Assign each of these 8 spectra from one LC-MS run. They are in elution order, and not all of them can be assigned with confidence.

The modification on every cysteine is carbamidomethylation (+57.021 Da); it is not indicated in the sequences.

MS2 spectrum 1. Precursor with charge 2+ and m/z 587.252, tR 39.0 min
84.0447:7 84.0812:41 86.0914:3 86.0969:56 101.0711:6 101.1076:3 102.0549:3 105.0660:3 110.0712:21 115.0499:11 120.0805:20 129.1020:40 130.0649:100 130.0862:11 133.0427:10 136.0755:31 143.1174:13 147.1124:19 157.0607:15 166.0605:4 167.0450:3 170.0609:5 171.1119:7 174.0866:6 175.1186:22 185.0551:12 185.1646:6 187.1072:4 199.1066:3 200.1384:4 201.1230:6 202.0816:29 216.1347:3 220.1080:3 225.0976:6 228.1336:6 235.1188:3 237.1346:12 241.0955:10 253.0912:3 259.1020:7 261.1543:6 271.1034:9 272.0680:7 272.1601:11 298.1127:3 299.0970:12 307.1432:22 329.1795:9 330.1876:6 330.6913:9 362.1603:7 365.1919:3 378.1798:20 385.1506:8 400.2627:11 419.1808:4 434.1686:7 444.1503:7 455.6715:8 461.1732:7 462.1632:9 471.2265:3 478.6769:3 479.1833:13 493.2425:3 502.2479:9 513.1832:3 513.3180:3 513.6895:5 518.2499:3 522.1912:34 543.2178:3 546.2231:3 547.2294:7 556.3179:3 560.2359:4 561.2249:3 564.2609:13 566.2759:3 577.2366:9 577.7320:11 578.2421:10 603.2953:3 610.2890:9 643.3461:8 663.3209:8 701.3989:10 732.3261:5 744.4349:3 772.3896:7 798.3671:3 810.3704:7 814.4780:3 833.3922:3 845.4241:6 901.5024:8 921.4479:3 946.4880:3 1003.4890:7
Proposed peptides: no reliable match
Measured neutral mass: 1172.489 Da

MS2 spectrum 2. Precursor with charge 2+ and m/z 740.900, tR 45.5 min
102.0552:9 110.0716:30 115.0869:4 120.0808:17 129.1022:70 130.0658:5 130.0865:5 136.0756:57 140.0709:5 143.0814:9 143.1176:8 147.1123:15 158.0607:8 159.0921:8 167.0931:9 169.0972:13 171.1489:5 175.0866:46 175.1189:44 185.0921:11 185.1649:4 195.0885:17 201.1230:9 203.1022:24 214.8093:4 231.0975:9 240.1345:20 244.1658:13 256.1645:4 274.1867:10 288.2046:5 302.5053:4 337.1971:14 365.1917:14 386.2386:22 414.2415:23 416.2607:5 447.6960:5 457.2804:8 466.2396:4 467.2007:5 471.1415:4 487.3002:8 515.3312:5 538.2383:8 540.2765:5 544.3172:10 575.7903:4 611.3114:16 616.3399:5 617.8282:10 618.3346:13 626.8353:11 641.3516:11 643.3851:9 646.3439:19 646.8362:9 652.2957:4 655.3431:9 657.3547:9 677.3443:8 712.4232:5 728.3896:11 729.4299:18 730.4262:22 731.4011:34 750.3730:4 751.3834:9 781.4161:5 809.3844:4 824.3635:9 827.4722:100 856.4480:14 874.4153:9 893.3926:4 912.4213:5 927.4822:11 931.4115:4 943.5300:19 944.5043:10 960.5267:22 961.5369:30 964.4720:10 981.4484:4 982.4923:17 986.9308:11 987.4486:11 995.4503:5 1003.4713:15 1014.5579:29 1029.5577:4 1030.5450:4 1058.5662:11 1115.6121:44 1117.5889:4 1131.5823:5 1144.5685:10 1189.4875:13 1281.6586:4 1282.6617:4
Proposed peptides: {"AVGHTADVLEAQLR isolated at M+1": "99%"}
Modifications: none
Molecular formula: C63H106N20O21
Matched intensity: 28%
Backbone bonds with an ion: 12 of 13
Measured neutral mass: 1479.785 Da (M+1 peak)
Annotation:
* 175.1189 = y1 +R
* 288.2046 = y2 +L
* 416.2607 = y3 +Q
* 487.3002 = y4 +A
* 616.3399 = y5 +E
* 729.4299 = y6 +L
* 943.5300 = y8 +DV
* 1014.5579 = y9 +A
* 1115.6121 = y10 +T
* 626.8353 = y11 2+ +H
* 655.3431 = y12 2+ +G
* 365.1917 = b4
* 466.2396 = b5 +T
* 652.2957 = b7 +AD
* 751.3834 = b8 +V
* 617.8282 = y11-H2O 2+
* 618.3346 = y11-NH3 2+
* 646.3439 = y12-H2O 2+
* 646.8362 = y12-NH3 2+
* 143.1176 = a2
* 337.1971 = a4
* 731.4011 = precursor-H2O 2+
* 102.0552 = Imm-E
* 110.0716 = Imm-H

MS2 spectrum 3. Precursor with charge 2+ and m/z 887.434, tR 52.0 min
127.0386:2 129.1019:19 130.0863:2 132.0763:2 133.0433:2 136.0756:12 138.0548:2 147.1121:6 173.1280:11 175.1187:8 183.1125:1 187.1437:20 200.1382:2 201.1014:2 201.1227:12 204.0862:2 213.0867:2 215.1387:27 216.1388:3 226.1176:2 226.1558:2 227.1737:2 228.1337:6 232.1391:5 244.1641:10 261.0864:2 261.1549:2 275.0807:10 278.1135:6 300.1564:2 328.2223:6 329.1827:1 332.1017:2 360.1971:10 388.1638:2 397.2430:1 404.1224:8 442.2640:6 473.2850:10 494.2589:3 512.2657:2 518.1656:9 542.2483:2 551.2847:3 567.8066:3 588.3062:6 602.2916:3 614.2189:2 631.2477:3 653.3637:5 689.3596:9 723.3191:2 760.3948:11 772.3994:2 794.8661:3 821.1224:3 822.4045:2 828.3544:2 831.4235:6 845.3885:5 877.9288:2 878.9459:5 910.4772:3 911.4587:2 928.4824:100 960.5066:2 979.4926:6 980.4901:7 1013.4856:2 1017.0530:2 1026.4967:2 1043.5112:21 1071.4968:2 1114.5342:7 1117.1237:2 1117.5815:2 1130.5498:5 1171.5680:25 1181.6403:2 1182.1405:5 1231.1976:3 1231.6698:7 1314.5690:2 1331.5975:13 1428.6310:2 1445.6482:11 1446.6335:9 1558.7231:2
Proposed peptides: {"TLLNCGADPAATDIQGR isolated at M+1": "99%"}
Modifications: only the fixed ones
Molecular formula: C72H121N23O27S
Matched intensity: 64%
Backbone bonds with an ion: 15 of 16
Measured neutral mass: 1772.853 Da (M+1 peak)
Annotation:
* 175.1187 = y1 +R
* 232.1391 = y2 +G
* 360.1971 = y3 +Q
* 473.2850 = y4 +I
* 588.3062 = y5 +D
* 689.3596 = y6 +T
* 760.3948 = y7 +A
* 831.4235 = y8 +A
* 928.4824 = y9 +P
* 1043.5112 = y10 +D
* 1114.5342 = y11 +A
* 1171.5680 = y12 +G
* 1331.5975 = y13 +C
* 1445.6482 = y14 +N
* 723.3191 = y14 2+
* 1558.7231 = y15 +L
* 215.1387 = b2 +TL
* 328.2223 = b3 +L
* 442.2640 = b4 +N
* 602.2916 = b5 +C
* 845.3885 = b8 +GAD
* 1013.4856 = b10 +PA
* 910.4772 = y9-H2O
* 911.4587 = y9-NH3
* 1026.4967 = y10-NH3
* 1314.5690 = y13-NH3
* 1428.6310 = y14-NH3
* 828.3544 = b8-NH3
* 187.1437 = a2
* 877.9288 = precursor-H2O 2+
* 200.1382 = int(LN-CO)
* 213.0867 = int(DP)
* 227.1737 = int(LL)
* 228.1337 = int(LN)
* 275.0807 = int(NC)
* 332.1017 = int(NCG)
* 388.1638 = int(LNC)
* 404.1224 = int(CGAD)
* 133.0433 = Imm-C(cam)

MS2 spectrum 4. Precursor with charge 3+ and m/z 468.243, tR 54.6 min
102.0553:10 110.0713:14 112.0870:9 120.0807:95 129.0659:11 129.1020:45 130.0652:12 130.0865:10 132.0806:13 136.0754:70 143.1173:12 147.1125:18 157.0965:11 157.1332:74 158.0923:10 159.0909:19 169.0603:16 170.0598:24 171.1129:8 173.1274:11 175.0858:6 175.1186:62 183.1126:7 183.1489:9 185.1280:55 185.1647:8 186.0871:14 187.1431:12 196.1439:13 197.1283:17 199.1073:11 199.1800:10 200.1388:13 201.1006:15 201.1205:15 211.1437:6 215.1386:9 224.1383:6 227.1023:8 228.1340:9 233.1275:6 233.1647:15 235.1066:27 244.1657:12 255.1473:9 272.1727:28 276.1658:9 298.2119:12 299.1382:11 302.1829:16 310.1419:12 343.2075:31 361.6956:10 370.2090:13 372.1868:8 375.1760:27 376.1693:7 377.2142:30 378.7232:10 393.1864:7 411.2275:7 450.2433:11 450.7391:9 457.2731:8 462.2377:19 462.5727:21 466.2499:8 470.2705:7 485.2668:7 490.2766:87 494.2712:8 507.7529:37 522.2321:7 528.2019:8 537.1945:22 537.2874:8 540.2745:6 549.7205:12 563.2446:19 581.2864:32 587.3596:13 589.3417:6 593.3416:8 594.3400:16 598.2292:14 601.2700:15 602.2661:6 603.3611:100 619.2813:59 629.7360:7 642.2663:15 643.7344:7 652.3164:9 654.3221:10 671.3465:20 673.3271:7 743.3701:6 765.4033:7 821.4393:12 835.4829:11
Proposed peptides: {"QLFN[Deamidated]RYYLER": "65%", "none of these": "35%"}
Measured neutral mass: 1401.707 Da
Annotation:
* 175.1186 = y1 +R
* 743.3701 = y5
* 372.1868 = y5 2+
* 450.2433 = y6 2+ +R
* 507.7529 = y7 2+ +N[Deamidated]
* 581.2864 = y8 2+ +F
* 158.0923 = y1-NH3
* 224.1383 = b2-H2O
* 462.2377 = precursor-H2O 3+
* 102.0553 = Imm-E
* 112.0870 = Imm-R-NH3
* 120.0807 = Imm-F
* 136.0754 = Imm-Y
* 462.5727 = precursor-H2O 3+ 13C

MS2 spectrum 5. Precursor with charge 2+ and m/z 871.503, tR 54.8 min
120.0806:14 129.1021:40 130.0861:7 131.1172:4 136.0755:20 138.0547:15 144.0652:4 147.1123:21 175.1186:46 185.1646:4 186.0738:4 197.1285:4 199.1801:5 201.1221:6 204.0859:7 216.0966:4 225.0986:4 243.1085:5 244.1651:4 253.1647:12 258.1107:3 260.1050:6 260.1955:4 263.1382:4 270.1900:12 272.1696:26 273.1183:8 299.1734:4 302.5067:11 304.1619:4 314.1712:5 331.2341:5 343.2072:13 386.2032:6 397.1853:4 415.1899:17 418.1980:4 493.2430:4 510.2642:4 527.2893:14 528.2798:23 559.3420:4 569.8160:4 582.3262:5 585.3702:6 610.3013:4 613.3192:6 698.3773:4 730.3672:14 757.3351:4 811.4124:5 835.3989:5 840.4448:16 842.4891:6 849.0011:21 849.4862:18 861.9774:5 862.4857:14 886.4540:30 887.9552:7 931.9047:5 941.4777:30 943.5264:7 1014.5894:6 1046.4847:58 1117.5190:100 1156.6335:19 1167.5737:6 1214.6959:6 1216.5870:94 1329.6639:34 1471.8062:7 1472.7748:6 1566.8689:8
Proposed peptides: {"LRQESLATGSLPITVR isolated at M+1": "70%", "none of these": "30%"}
Measured neutral mass: 1740.991 Da (M+1 peak)
Annotation:
* 175.1186 = y1 +R
* 585.3702 = y5
* 1014.5894 = y10
* 1214.6959 = y12 +SL
* 1471.8062 = y14 +QE
* 270.1900 = b2 +LR
* 527.2893 = b4 +QE
* 1156.6335 = b11
* 1566.8689 = b15
* 253.1647 = b2-NH3
* 510.2642 = b4-NH3
* 569.8160 = b11-H2O 2+
* 862.4857 = precursor-NH3 2+

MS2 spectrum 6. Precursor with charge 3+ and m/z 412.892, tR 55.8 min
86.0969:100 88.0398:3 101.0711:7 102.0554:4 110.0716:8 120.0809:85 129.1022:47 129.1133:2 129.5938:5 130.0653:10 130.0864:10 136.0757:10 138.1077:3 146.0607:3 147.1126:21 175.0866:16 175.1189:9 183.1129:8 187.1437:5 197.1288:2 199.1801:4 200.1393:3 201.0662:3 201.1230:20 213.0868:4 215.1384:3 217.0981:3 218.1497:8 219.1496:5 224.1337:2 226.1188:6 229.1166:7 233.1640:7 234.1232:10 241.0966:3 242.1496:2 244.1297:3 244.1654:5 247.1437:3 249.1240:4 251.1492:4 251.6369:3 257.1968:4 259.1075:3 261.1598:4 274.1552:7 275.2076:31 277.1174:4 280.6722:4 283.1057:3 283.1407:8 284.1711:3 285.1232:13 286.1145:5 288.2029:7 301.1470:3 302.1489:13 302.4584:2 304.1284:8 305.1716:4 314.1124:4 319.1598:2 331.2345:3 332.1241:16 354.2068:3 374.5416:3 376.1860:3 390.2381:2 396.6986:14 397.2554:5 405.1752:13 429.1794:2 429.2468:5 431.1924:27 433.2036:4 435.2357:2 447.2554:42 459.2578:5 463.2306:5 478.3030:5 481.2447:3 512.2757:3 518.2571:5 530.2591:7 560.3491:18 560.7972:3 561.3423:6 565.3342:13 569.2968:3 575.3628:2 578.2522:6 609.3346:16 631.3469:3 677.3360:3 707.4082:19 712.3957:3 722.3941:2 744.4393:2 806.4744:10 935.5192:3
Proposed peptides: {"VW[Oxidation]EVFIGDKK": "90%"}
Modifications: oxidation on W2
Molecular formula: C59H89N13O16
Matched intensity: 64%
Backbone bonds with an ion: 9 of 9
Measured neutral mass: 1235.654 Da
Annotation:
* 147.1126 = y1 +K
* 275.2076 = y2 +K
* 138.1077 = y2 2+
* 390.2381 = y3 +D
* 447.2554 = y4 +G
* 224.1337 = y4 2+
* 560.3491 = y5 +I
* 280.6722 = y5 2+
* 707.4082 = y6 +F
* 354.2068 = y6 2+
* 806.4744 = y7 +V
* 935.5192 = y8 +E
* 569.2968 = y9 2+ +W[Oxidation]
* 302.1489 = b2 +VW[Oxidation]
* 431.1924 = b3 +E
* 530.2591 = b4 +V
* 677.3360 = b5 +F
* 129.1022 = y1-H2O
* 130.0864 = y1-NH3
* 257.1968 = y2-H2O
* 129.5938 = y2-NH3 2+
* 429.2468 = y4-H2O
* 459.2578 = y8-H2O 2+
* 560.7972 = y9-NH3 2+
* 274.1552 = a2
* 201.1230 = int(EV-CO)
* 219.1496 = int(VF-CO)
* 229.1166 = int(EV)
* 233.1640 = int(FI-CO)
* 244.1297 = int(DK)
* 247.1437 = int(VF)
* 261.1598 = int(FI)
* 304.1284 = int(W[Oxidation]E-CO)
* 314.1124 = int(W[Oxidation]E-H2O)
* 332.1241 = int(W[Oxidation]E)
* 376.1860 = int(EVF)
* 86.0969 = Imm-L/I
* 88.0398 = Imm-D
* 102.0554 = Imm-E
* 120.0809 = Imm-F

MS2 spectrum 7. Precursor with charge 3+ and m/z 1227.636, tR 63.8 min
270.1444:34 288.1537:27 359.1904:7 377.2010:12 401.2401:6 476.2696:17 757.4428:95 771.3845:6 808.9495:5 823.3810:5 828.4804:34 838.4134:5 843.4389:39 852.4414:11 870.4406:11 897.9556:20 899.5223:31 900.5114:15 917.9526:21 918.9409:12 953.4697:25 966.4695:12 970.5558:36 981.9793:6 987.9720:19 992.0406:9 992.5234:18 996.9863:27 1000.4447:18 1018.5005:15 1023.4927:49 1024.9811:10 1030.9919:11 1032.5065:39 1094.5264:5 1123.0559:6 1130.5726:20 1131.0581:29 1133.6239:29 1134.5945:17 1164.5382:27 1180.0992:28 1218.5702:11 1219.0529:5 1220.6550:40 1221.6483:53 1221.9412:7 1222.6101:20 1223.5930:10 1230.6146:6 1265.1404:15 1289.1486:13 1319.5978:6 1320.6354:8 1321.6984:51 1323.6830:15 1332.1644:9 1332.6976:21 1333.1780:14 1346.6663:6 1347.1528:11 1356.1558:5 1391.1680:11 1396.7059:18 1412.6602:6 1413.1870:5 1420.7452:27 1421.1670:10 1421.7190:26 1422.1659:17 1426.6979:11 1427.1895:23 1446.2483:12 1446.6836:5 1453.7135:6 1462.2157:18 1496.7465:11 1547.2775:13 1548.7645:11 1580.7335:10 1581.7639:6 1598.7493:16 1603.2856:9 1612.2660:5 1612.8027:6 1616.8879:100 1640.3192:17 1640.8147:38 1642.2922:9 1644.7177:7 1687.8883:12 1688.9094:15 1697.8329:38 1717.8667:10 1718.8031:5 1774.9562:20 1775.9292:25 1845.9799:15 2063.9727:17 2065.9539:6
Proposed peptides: {"TSVIGETTVESHGNSVVHASAPVVTSYAAAPAIVETK isolated at M+1": "99%"}
Modifications: none
Molecular formula: C160H259N43O56
Matched intensity: 70%
Backbone bonds with an ion: 23 of 36
Measured neutral mass: 3679.886 Da (M+1 peak)
Annotation:
* 377.2010 = y3 +ETK
* 476.2696 = y4 +V
* 757.4428 = y7 +PAI
* 828.4804 = y8 +A
* 899.5223 = y9 +A
* 970.5558 = y10 +A
* 1133.6239 = y11 +Y
* 1220.6550 = y12 +S
* 1321.6984 = y13 +T
* 1420.7452 = y14 +V
* 1616.8879 = y16 +PV
* 808.9495 = y16 2+
* 1774.9562 = y18 +SA
* 1845.9799 = y19 +A
* 992.0406 = y20 2+ +H
* 1134.5945 = y23 2+ +SVV
* 1396.7059 = y28 2+
* 1446.2483 = y29 2+ +V
* 1496.7465 = y30 2+ +T
* 1547.2775 = y31 2+ +T
* 1640.3192 = y33 2+ +GE
* 288.1537 = b3 +TSV
* 401.2401 = b4 +I
* 1412.6602 = b14
* 1598.7493 = b16 +SV
* 1697.8329 = b17 +V
* 917.9526 = b18 2+ +H
* 953.4697 = b19 2+ +A
* 996.9863 = b20 2+ +S
* 2063.9727 = b21 +A
* 1032.5065 = b21 2+
* 1130.5726 = b23 2+ +PV
* 1180.0992 = b24 2+ +V
* 1230.6146 = b25 2+ +T
* 1391.1680 = b28 2+ +SYA
* 1426.6979 = b29 2+ +A
* 1462.2157 = b30 2+ +A
* 359.1904 = y3-H2O
* 1323.6830 = y27-NH3 2+
* 1603.2856 = y32-NH3 2+
* 1687.8883 = y34-H2O 2+
* 270.1444 = b3-H2O
* 771.3845 = b8-H2O
* 870.4406 = b9-H2O
* 1223.5930 = b12-H2O
* 1580.7335 = b16-H2O
* 1581.7639 = b16-NH3
* 987.9720 = b20-H2O 2+
* 1023.4927 = b21-H2O 2+
* 1265.1404 = b26-H2O 2+
* 1346.6663 = b27-H2O 2+
* 1347.1528 = b27-NH3 2+
* 1453.7135 = b30-NH3 2+
* 1221.6483 = y12 13C
* 1427.1895 = b29 2+ 13C
* 1640.8147 = y33 2+ 13C

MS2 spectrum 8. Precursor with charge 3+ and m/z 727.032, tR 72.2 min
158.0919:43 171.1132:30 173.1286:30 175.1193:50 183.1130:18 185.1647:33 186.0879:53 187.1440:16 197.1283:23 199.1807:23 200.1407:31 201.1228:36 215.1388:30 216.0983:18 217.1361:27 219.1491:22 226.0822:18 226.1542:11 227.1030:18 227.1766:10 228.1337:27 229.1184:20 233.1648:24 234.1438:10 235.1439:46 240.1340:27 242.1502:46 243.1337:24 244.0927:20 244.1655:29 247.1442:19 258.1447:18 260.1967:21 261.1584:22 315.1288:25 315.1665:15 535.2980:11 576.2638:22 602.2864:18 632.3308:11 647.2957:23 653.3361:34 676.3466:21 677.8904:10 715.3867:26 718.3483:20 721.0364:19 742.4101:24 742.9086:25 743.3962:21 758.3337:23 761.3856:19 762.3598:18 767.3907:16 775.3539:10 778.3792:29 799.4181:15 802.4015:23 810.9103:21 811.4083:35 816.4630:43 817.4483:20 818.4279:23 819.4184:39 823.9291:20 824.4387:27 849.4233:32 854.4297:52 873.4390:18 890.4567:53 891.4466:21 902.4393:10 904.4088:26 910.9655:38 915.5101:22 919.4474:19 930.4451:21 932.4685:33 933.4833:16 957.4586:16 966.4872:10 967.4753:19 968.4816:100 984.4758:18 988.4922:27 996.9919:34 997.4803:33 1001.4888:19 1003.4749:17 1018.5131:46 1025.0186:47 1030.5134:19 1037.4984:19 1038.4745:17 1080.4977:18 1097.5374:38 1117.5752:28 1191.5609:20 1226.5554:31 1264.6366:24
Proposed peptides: {"NAENEVEKFVQANTQELSK isolated at M+1": "99%"}
Modifications: none
Molecular formula: C92H148N26O35
Matched intensity: 19%
Backbone bonds with an ion: 9 of 18
Measured neutral mass: 2178.074 Da (M+1 peak)
Annotation:
* 234.1438 = y2 +SK
* 819.4184 = y7
* 890.4567 = y8 +A
* 1018.5131 = y9 +Q
* 1117.5752 = y10 +V
* 1264.6366 = y11 +F
* 761.3856 = y13 2+ +EK
* 932.4685 = y16 2+ +NEV
* 996.9919 = y17 2+ +E
* 186.0879 = b2 +NA
* 315.1288 = b3 +E
* 802.4015 = y7-NH3
* 873.4390 = y8-NH3
* 1001.4888 = y9-NH3
* 988.4922 = y17-NH3 2+
* 158.0919 = a2

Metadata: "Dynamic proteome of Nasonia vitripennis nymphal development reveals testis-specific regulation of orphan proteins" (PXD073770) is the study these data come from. The origin of the sample is Nasonia vitripennis. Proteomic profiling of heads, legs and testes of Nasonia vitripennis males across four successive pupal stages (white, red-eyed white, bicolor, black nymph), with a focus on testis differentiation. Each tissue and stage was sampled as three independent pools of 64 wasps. The digesting enzyme was trypsin. MS/MS acquired on Q Exactive HF.